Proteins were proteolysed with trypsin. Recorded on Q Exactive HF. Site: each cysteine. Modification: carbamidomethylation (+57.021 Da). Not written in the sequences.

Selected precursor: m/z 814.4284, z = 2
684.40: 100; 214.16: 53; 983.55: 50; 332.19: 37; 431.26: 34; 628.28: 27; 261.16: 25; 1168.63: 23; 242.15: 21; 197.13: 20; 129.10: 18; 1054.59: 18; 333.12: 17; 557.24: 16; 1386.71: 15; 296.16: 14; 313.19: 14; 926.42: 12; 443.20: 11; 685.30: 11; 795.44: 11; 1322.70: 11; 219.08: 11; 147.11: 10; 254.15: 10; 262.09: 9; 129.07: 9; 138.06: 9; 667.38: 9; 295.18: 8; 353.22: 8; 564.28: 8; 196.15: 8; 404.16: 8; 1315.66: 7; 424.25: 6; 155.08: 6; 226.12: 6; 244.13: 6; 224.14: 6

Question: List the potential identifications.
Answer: QIAM(+15.99)NAGLEPGVVANK
Estimated confidence: confident, 99%
Close rivals: none close

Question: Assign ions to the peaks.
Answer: y1+ at 147.11; y2+ at 261.16; y3+ at 332.19; y4+ at 431.26; y7+ at 684.40; y10+ at 983.55; y11+ at 1054.59; y12+ at 1168.63; y13+ at 1315.66; y14+ at 1386.71; b2+ at 242.15; b3+ at 313.19; y1-H2O+ at 129.10; y2-NH3+ at 244.13; y7-NH3+ at 667.38; y8-H2O+ at 795.44; y14-CH4SO+ at 1322.70; b2-H2O+ at 224.14; b3-H2O+ at 295.18; b3-NH3+ at 296.16; b4-NH3+ at 443.20; b5-NH3+ at 557.24; b6-NH3+ at 628.28; b7-NH3+ at 685.30; a2+ at 214.16; int. AG at 129.07; int. PG at 155.08; int. AM(+15.99) at 219.08; int. PGV at 254.15; int. M(+15.99)N at 262.09; int. AM(+15.99)N at 333.12; int. PGVV at 353.22; int. AM(+15.99)NA at 404.16; int. PGVVA at 424.25

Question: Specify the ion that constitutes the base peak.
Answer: The ion observed at m/z 684.40 is y7+. It represents the last 7 residues (PGVVANK), charge 1+.

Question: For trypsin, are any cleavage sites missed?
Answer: None.